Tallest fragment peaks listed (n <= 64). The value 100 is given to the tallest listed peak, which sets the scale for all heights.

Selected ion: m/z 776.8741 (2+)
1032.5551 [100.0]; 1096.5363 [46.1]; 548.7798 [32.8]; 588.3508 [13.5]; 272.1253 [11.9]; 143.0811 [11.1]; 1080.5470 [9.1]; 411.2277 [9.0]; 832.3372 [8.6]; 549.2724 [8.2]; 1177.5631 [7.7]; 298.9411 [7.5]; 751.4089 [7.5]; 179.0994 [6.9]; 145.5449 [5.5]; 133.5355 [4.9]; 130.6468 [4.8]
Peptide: AAEANPM[Oxidation]TYGVSGLR 0.90
Modified residues: oxidation on M7
Calculated mass: 1551.7351 Da
Explained intensity: 76%
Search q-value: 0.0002
From protein: V-type proton ATPase subunit S1 (LOC113505484, A0A7E5WTY8)
Protein's organism: Trichoplusia ni
Stretches of unproven order: A4-N5, P6-T8, G10-R15
Identified fragments: 143.0811 is b2, 272.1253 is b3, 548.7798 is y10^2+, 588.3508 is y6, 751.4089 is y7, 1032.5551 is y10-64, 1096.5363 is y10

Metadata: The study's record names Spodoptera frugiperda and Trichoplusia ni. Experimental condition: strain: High Five; material: cells; extract: tryptic peptides, high pH reversed-phase prefractionated; method: MaxQuant Andromeda peak list, HCD FTMS. The sample was digested using trypsin. Charge deconvolution was applied to those fragments whose charge was readable.